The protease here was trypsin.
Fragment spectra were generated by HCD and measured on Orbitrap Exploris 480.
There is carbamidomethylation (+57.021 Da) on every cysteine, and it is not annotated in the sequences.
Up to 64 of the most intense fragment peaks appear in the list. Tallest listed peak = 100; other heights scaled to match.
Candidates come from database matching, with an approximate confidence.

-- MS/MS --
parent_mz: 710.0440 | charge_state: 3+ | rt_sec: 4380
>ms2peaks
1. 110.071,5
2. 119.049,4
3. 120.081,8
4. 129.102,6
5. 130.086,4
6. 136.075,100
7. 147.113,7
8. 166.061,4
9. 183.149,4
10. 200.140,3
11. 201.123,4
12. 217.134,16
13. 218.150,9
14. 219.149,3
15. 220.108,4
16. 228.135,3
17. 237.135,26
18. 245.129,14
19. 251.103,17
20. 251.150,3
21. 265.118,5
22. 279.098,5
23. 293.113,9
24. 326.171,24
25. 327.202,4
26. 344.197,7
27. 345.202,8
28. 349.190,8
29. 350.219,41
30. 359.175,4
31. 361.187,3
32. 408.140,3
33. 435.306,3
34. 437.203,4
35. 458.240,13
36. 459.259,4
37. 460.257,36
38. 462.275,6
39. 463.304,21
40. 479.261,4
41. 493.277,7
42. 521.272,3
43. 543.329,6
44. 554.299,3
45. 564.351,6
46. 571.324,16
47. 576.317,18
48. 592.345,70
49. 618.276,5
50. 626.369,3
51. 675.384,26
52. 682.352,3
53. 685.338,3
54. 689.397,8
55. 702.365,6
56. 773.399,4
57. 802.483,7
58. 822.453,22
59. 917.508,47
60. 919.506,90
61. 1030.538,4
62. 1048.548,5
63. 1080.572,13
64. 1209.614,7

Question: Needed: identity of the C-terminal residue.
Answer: K (lysine).

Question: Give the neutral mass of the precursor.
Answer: 2127.110 Da, the result of (m/z minus 1.00728) times 3.

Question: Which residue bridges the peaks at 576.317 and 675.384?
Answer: That is a gap of 99.067, so it matches valine (V) (residue mass 99.068).

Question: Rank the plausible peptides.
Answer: VHLIEPLDYEPFVNLMAK
Match confidence: almost certain

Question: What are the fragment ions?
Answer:
147.11  y1+
218.15  y2+
349.19  y3+
462.28  y4+
576.32  y5+
675.38  y6+
822.45  y7+
919.51  y8+
460.26  y8++
1048.55  y9+
237.14  b2+
350.22  b3+
463.30  b4+
592.35  b5+
689.40  b6+
345.20  b6++
802.48  b7+
917.51  b8+
459.26  b8++
1080.57  b9+
1209.61  b10+
129.10  y1-H2O+
130.09  y1-NH3+
200.14  y2-H2O+
201.12  y2-NH3+
1030.54  y9-H2O+
435.31  a4+
564.35  a5+
217.13  internal-PF-CO
228.14  internal-NL
245.13  internal-PF
251.10  internal-DY-CO
251.15  internal-HL
265.12  internal-YE-CO
279.10  internal-DY
293.11  internal-YE
326.17  internal-PLD
327.20  internal-VNL
344.20  internal-PFV
359.18  internal-NLM
361.19  internal-FVN
408.14  internal-DYE
458.24  internal-PFVN
493.28  internal-HLIE
571.32  internal-PFVNL
618.28  internal-PLDYE
702.37  internal-PFVNLM
110.07  immonium H
120.08  immonium F
136.08  immonium Y

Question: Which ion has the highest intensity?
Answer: The ion immonium Y gives the peak at m/z 136.075; it corresponds to the immonium ion of tyrosine.

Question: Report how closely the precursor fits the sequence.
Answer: Theoretical m/z 710.0431; mass error +1.3 ppm.

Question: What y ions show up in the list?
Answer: y1, y2, y3, y4, y5, y6, y7, y8 and y9.

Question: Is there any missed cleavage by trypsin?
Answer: None.